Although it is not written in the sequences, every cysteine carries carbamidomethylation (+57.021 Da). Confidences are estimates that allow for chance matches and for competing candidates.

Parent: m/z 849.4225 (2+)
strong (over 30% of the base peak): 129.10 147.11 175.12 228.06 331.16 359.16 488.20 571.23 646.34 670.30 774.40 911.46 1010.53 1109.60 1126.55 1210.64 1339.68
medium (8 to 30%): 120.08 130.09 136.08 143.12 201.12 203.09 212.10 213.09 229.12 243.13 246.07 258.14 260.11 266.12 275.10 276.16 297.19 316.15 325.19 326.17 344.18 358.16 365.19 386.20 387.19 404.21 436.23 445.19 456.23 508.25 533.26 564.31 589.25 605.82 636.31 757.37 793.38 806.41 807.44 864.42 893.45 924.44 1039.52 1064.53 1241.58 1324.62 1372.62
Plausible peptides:
1) [Carbamyl]-SDLETVVHQLEQEK (99%)
Formula: C71H116N20O28
Error: +2.2 ppm
Bond coverage: 12 of 13
Source protein: Centrosomal protein of 135 kDa (CEP135, Q66GS9)
Location: 390-403
Protein's organism: Homo sapiens
Order taken from the database: S1-D2
Fragment annotation:
mz,ion
129.10,y1-H2O
130.09,y1-NH3
147.11,y1
201.12,int TV
228.06,b2-H2O
229.12,int DL
243.13,int LE
246.07,b2
258.14,y2-H2O
266.12,int HQ
276.16,y2
326.17,int LET-H2O
331.16,a3
344.18,int LET
358.16,int DLE
359.16,b3
365.19,int VHQ
386.20,y3-H2O
387.19,y3-NH3
404.21,y3
456.23,y7++
488.20,b4
508.25,int HQLE
533.26,y4
571.23,b5-H2O
589.25,b5
605.82,y10++
646.34,y5
670.30,b6-H2O
757.37,y6-NH3
774.40,y6
893.45,y7-H2O
911.46,y7
924.44,b8
1010.53,y8
1109.60,y9
1210.64,y10
1339.68,y11

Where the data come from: Species sampled: Homo sapiens. Experimental condition: clinical group: histologically normal; time: adult; material: CD4+ T cells; extract: basic reversed-phase peptide fractionation; method: basic reversed-phase fractionation, LTQ Orbitrap Elite; fraction: 17. enzyme=trypsin. The experiment used HCD for fragmentation.